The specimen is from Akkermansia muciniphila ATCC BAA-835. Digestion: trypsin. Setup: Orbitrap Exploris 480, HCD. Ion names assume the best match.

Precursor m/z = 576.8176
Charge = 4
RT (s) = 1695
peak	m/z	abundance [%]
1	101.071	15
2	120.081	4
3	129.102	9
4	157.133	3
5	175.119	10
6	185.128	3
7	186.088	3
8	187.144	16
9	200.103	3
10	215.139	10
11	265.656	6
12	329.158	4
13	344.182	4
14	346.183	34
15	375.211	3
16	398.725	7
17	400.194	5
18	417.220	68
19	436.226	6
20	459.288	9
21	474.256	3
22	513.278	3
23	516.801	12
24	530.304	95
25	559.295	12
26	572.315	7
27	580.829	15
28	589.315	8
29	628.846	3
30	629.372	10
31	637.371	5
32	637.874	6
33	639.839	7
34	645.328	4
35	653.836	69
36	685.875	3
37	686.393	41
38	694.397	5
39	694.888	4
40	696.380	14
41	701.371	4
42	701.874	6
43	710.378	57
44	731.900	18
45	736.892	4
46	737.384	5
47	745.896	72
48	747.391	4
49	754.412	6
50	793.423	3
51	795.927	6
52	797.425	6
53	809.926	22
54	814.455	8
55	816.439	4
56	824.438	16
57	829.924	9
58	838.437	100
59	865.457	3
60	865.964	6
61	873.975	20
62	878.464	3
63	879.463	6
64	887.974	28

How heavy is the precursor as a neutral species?
A neutral mass of 2303.241 Da follows from (m/z − 1.00728) × 4.

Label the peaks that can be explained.
175.119 [y1 +R]; 346.183 [y3 +GN]; 417.220 [y4 +A]; 530.304 [y5 +L]; 265.656 [y5++]; 629.372 [y6 +V]; 686.393 [y7 +G]; 814.455 [y8 +Q]; 375.211 [b3 +FAR]; 589.315 [b10++]; 653.836 [b11++ +E]; 436.226 [b11+++]; 710.378 [b12++ +L]; 745.896 [b13++ +A]; 809.926 [b14++ +Q]; 838.437 [b15++ +G]; 559.295 [b15+++]; 887.974 [b16++ +V]; 329.158 [y3-NH3]; 400.194 [y4-NH3]; 513.278 [y5-NH3]; 797.425 [y8-NH3]; 645.328 [b11-NH3++]; 701.371 [b12-H2O++]; 736.892 [b13-H2O++]; 737.384 [b13-NH3++]; 829.924 [b15-NH3++]; 879.463 [b16-NH3++]; 572.315 [prec-H2O++++]; 157.133 [internal-LA-CO]; 185.128 [internal-LA]; 186.088 [internal-QG]; 200.103 [internal-AQ]; 101.071 [imm Q]; 120.081 [imm F]; 701.874 [b12-H2O++ M+1]

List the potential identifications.
FARPHRPSVEELAQGVLAGNR
Conf.: very likely

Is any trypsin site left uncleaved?
There are none.